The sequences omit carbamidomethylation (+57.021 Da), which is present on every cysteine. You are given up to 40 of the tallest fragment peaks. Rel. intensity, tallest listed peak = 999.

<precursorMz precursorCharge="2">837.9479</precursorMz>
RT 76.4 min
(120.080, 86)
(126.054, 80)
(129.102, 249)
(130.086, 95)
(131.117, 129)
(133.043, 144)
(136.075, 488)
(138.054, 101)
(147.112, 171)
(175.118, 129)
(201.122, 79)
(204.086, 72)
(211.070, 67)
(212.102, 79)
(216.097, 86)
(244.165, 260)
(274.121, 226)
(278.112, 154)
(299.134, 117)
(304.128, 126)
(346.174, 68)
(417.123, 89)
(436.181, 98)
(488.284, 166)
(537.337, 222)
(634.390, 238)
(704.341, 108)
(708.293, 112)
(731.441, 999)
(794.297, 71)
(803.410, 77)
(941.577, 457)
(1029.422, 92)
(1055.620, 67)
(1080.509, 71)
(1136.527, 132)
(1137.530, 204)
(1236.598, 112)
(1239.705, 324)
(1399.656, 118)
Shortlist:
* ASYNPSNPLPPPPVPK | very strong, 99%
Mods: none
Molecular formula: C78H119N19O22
Calculated monoisotopic mass: 1673.8777 Da
Intensity explained: 64%
Fragment annotation: y7 = 731.441, imm. Y = 136.075, y9 = 941.577, y12 = 1239.705, y2 = 244.165, y1-H2O = 129.102, y6 = 634.390, y5 = 537.337, y1 = 147.112, PPPPV internal = 488.284, YN internal = 278.112, b3-H2O = 304.128, NPS internal = 299.134, b4 = 436.181, y1-NH3 = 130.086, NP internal = 212.102, y10 = 1055.620

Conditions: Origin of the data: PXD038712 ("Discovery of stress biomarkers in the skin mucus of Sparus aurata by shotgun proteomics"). The biological material was derived from Sparus aurata. Sample details: material: skin mucus; treatment: hypoxia. The peptides result from digestion with trypsin. MS/MS acquired on Q Exactive.